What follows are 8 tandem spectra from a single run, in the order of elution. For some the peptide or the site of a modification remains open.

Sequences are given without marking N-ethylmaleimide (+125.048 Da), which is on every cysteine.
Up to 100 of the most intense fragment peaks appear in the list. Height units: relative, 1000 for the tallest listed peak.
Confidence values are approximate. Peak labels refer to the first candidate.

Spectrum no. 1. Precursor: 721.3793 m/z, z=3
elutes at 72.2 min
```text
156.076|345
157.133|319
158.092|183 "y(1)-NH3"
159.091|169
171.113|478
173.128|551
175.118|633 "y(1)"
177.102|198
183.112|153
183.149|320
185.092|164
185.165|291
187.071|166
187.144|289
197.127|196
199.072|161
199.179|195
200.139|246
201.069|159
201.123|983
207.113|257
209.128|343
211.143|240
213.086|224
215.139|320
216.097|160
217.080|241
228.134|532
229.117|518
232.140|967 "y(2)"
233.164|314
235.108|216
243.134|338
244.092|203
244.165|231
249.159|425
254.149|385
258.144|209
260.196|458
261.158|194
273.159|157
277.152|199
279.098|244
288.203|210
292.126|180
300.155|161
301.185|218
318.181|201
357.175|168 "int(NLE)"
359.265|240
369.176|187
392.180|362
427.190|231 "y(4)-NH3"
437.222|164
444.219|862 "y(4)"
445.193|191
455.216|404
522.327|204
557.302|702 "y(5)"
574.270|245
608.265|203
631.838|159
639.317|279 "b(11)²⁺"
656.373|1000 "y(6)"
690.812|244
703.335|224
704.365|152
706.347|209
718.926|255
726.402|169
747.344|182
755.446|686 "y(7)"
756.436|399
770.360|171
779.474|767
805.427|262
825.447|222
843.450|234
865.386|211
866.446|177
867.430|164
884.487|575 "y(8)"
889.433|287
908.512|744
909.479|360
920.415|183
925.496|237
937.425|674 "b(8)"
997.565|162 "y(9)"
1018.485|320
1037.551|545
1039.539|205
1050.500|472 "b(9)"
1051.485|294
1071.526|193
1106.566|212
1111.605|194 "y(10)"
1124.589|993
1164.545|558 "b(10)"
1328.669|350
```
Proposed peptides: {"YGTMRDNVINLEVVLPDGR at M+1": 0.99}

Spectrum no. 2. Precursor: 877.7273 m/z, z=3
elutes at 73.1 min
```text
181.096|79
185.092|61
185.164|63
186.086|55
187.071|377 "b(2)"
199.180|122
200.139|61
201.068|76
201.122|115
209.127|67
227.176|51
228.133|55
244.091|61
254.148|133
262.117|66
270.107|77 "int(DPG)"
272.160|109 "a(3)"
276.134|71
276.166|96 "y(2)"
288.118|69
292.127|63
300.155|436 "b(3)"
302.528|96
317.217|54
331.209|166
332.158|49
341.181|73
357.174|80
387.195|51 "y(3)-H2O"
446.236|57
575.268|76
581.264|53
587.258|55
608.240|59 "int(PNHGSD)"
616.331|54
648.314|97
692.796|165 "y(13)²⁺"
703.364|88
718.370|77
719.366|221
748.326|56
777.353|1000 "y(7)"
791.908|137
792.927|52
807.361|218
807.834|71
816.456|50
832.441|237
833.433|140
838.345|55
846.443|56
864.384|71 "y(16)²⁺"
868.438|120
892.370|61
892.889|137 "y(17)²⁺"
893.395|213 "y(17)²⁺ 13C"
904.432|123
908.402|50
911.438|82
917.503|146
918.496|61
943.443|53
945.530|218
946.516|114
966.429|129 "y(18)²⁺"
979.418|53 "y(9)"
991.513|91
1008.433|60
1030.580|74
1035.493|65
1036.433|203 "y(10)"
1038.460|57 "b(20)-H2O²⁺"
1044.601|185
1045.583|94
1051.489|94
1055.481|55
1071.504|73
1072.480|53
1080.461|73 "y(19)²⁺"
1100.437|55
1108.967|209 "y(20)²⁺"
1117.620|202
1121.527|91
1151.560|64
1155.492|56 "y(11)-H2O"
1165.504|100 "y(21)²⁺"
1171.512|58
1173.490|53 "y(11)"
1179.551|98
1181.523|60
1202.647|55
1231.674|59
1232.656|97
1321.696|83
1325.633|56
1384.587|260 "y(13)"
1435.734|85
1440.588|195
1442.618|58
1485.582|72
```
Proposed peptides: {"GELLGCFGLTEPNHGSDPGSMETR at M+2": 0.99}

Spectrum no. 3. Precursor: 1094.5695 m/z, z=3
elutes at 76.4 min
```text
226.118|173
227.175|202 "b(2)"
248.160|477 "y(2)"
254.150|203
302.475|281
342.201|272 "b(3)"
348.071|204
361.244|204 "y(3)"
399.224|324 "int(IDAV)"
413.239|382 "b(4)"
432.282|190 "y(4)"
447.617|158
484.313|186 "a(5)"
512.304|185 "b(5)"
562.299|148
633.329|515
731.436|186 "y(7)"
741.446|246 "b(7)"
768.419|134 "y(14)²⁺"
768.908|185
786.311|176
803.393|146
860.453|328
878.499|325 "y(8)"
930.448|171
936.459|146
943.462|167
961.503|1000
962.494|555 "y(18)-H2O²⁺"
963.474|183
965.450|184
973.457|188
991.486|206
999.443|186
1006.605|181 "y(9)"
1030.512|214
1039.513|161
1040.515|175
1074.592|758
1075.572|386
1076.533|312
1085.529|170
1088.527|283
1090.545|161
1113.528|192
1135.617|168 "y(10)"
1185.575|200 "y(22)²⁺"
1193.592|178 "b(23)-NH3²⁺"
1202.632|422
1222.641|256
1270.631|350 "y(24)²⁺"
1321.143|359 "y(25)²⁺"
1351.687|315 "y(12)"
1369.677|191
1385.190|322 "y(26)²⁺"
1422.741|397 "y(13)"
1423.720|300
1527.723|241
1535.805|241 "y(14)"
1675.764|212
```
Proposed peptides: {"IIDAVKTGLEQGNDAGYLAESEKFGELALTK at M+1": 0.99}

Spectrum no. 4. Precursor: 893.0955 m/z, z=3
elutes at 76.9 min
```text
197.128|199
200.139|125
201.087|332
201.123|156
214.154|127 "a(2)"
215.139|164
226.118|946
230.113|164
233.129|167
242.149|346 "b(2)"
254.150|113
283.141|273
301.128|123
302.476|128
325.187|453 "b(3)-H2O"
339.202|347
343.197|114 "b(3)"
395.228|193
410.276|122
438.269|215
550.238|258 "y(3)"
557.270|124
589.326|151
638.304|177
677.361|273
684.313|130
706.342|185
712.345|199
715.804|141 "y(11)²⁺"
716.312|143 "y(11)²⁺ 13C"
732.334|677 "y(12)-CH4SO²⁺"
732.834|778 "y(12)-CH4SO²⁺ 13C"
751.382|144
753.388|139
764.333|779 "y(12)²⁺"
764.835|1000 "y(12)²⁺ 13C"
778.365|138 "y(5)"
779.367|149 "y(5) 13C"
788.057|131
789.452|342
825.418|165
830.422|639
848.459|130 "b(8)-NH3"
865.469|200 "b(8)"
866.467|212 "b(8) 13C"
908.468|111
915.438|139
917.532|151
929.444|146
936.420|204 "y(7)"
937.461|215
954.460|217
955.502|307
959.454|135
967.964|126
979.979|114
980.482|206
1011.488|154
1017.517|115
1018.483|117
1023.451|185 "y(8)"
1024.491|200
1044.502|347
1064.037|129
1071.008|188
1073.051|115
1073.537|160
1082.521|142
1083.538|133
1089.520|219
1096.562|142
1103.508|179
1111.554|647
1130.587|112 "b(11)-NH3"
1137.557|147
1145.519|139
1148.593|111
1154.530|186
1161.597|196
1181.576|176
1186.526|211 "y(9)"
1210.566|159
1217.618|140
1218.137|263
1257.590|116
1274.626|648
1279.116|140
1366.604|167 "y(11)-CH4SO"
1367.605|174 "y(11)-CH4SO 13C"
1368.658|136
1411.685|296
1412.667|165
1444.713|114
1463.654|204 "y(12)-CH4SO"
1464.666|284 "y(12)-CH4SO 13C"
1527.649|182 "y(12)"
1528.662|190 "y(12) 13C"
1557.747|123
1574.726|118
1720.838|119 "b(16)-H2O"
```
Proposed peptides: {"LQTQPPSLPGQPPM(+15.99)YSGTIDCFR at M+3": 0.45, "LQTQ(+0.98)PPSLPGQPPM(+15.99)YSGTIDCFR at M+2": 0.20, "LQTQPPSLPGQ(+0.98)PPM(+15.99)YSGTIDCFR at M+2": 0.20}

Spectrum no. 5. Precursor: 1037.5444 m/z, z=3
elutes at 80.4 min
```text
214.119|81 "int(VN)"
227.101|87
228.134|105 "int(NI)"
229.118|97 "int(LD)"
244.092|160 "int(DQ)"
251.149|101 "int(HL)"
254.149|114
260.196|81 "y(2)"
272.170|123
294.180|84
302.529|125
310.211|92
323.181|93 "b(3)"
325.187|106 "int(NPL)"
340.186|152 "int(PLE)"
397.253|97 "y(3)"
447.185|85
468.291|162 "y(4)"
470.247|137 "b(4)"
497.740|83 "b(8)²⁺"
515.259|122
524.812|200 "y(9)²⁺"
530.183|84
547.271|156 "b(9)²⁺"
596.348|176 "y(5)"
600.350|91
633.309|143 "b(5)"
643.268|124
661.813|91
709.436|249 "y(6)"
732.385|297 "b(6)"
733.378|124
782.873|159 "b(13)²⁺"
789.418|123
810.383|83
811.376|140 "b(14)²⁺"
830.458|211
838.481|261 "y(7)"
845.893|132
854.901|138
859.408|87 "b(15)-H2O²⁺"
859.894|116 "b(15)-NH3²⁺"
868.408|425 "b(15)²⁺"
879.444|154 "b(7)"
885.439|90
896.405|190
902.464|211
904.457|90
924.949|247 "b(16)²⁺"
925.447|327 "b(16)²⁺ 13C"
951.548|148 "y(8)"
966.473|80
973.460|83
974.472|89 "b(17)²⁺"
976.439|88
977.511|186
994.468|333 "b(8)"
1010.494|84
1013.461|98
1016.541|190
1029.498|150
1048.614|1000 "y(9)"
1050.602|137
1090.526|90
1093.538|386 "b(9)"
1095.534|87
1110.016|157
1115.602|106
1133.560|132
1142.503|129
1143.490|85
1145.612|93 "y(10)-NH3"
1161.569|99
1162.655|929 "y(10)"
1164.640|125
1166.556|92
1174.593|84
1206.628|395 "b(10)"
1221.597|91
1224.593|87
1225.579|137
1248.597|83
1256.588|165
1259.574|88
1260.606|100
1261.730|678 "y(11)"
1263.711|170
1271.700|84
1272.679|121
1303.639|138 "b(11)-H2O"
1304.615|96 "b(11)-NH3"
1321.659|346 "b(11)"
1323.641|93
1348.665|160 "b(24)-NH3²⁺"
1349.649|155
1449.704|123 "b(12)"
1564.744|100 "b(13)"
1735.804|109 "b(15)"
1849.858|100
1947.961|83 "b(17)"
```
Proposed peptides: {"KGHFYVFDVLDQDGNIVNPLEIQAHLK at M+1": 0.99}

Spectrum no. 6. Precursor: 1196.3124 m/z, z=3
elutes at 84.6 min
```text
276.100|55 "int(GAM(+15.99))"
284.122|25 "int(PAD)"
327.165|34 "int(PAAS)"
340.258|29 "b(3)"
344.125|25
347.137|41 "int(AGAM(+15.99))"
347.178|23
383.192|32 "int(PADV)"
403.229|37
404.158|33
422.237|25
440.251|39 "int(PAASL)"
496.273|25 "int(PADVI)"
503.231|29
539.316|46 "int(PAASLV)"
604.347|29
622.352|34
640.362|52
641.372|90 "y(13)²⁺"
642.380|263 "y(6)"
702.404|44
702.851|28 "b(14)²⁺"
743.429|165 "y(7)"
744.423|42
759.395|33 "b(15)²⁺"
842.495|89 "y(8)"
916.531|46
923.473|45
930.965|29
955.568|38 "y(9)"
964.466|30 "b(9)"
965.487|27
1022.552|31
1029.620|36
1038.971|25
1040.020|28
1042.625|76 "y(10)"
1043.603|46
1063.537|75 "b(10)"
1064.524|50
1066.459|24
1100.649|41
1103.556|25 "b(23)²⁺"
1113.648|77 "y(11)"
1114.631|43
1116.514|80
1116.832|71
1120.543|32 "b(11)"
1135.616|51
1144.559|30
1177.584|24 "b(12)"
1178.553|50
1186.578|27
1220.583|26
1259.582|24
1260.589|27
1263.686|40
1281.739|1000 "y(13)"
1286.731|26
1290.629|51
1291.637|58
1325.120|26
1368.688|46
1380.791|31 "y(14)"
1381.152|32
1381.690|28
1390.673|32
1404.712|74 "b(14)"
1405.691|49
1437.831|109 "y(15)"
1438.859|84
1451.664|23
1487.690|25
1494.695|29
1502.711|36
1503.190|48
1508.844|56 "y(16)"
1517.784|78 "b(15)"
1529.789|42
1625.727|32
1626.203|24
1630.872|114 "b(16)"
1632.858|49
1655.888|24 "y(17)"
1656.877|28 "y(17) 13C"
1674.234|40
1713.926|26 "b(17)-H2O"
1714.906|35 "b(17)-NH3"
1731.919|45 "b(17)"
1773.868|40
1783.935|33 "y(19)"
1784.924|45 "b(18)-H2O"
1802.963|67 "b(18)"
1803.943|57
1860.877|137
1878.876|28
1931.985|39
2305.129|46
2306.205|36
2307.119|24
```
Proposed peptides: {"LLLADEN(+0.98)GHVGGINLLTAGAM(+15.99)AGVPAASLVTPADVIK at M+1": 0.90}

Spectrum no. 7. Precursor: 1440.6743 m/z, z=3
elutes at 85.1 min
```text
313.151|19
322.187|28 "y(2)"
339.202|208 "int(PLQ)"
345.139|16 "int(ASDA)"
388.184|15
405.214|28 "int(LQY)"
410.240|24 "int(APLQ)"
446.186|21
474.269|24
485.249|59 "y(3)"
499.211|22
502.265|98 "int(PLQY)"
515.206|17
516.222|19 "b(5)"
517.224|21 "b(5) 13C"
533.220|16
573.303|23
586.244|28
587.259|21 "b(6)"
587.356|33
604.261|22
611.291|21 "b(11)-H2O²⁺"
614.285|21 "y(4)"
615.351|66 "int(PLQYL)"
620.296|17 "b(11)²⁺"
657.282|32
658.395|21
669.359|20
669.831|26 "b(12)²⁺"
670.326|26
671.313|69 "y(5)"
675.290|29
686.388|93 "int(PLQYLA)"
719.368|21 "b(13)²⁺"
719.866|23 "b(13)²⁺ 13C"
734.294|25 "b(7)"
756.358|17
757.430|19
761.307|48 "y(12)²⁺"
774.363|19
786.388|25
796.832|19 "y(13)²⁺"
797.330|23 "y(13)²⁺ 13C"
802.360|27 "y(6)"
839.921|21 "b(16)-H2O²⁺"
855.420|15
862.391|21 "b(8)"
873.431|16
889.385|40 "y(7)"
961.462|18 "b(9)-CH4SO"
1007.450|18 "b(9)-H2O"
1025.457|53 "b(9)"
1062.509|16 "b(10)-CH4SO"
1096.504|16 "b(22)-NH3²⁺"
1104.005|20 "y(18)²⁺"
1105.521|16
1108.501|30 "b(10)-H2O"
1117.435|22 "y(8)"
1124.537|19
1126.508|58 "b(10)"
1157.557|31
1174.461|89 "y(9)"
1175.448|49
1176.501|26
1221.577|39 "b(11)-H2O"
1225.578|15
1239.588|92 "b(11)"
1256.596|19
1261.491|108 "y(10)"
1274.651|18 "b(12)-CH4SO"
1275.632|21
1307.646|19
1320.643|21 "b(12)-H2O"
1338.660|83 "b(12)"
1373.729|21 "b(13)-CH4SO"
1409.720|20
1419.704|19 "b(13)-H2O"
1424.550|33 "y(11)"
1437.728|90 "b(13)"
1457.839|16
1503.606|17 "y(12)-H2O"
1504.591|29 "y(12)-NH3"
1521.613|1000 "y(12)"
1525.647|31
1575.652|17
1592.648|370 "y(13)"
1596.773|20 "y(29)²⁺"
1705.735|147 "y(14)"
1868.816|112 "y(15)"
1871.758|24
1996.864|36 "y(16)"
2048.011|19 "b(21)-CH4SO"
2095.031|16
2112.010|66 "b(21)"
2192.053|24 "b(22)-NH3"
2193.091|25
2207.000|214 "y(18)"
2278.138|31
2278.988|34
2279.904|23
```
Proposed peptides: {"LTDADAM(+15.99)KYTIVVSATASDAAPLQYLAPYSGCSMGEYFR at M+2": 0.99}

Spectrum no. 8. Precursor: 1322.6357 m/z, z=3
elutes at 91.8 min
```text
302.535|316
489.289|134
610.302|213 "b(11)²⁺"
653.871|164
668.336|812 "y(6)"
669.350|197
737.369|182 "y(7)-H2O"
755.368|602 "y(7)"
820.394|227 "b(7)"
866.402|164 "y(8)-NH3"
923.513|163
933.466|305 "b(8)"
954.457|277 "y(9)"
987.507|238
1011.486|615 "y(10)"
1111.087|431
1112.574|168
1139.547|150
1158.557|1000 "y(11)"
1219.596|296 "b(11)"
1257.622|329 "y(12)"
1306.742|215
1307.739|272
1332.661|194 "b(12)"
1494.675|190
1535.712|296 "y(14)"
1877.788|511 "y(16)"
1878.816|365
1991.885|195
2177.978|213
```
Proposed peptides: {"DLDKANYLSQALQAGTVWINCYDVFGAQSPFGGYK at M+1": 0.70, "DLDKANYLSQALQAGTVWIN(+0.98)CYDVFGAQSPFGGYK": 0.20}

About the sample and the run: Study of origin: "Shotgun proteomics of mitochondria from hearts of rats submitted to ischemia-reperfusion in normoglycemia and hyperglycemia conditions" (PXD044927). Species sampled: Rattus norvegicus. Study of how hyperglycemia affects heart sensitivity to ischemia-reperfusion. Isolated rat hearts were perfused ex vivo with normoglycemic or hyperglycemic Krebs-Henseleit buffer and submitted to ischemia-reperfusion, and cardiac mitochondria were analysed by label-free shotgun proteomics. Conditions of this sample: material: cardiac mitochondria; treatment: ex vivo ischemia-reperfusion; medium: hyperglycemic Krebs-Henseleit buffer. Protease for the digest: trypsin. The instrument was Q Exactive HF.